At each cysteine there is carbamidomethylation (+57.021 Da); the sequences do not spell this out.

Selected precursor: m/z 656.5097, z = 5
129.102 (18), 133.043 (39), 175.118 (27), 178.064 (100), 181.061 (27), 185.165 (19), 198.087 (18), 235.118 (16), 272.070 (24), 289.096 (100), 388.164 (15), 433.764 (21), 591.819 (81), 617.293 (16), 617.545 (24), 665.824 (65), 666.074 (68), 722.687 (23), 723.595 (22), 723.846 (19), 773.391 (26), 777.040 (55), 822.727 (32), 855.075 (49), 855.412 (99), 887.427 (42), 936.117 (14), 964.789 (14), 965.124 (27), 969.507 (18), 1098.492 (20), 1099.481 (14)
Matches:
#1 CQVSGSPPHYFYWSREDGRPVPSGTQQR, probability 0.90
Molecular formula: C143H208N44O44S
Precursor mass error: +0.3 ppm
Share of listed intensity explained: 56%
Cleavages seen: 11 of 27
Protein's organism: Homo sapiens
Observed mass: 3277.512 Da
Stretches of unproven order: C1-Q2, S4-S6, F11-D17, G18-R19, P20-V21, P22-Q27
Assignments:
m/z 289.096: b2
m/z 855.412: y21^3 iso1
m/z 591.819: y11^2
m/z 777.040: y19^3
m/z 855.075: y21^3
m/z 887.427: y22^3
m/z 133.043: a1
m/z 822.727: y20^3
m/z 175.118: y1
m/z 773.391: y7
m/z 272.070: b2-17
m/z 722.687: y18^3
m/z 969.507: y9
m/z 235.118: internal PH
m/z 388.164: b3

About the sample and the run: Organism of origin: Homo sapiens. Experimental condition: clinical group: histologically normal; time: adult; material: gallbladder; extract: basic reversed-phase peptide fractionation; method: basic reversed-phase fractionation, LTQ Orbitrap Elite; fraction: 15. The proteins underwent trypsin digestion. Dissociation method: HCD.